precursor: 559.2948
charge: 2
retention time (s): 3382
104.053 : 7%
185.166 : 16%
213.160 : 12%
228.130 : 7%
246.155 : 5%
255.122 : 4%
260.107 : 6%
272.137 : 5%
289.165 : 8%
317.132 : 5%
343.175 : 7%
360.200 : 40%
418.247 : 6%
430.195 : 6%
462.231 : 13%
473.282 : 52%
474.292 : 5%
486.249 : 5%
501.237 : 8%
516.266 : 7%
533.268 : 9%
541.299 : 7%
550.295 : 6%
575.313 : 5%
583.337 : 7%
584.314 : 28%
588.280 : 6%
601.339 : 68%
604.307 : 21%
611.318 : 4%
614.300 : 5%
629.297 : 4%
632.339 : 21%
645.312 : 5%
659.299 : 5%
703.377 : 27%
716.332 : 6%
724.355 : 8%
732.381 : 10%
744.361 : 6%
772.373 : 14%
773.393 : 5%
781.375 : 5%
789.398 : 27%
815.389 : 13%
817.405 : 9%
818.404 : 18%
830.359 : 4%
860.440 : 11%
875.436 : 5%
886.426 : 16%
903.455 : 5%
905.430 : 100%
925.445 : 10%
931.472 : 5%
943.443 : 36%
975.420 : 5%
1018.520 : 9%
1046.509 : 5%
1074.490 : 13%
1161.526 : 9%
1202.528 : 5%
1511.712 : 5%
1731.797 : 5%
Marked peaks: 246.155 y2 +AR; 462.231 y4 +SE; 575.313 y5 +L; 632.339 y6 +G; 703.377 y7 +A; 818.404 y8 +D; 905.430 y9 +S; 1018.520 y10 +L; 213.160 b2 +VL; 486.249 b5 +SDA; 185.166 a2; 550.295 p-H2O^2
Assignment: VLSDAGLSEAR
ID confidence: 99%
Alternatives: none in contention
Formula: C46H80N14O18
Theoretical neutral mass: 1116.5775 Da
Bonds covered: 8 of 10
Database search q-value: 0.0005
Observed mass: 1116.575 Da
Likely also present: INSAKDDAAGMQIANR, charge 3, m/z 558.95; its peaks: 289.165 y2; 360.200 y3; 473.282 y4; 601.339 y5; 732.381 y6; 815.389 b8; 860.440 y8; 886.426 b9; 943.443 b10; 1046.509 y10; 1074.490 b11; 1161.526 y11

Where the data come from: For digestion, trypsin was used. Instrument: TripleTOF 5600.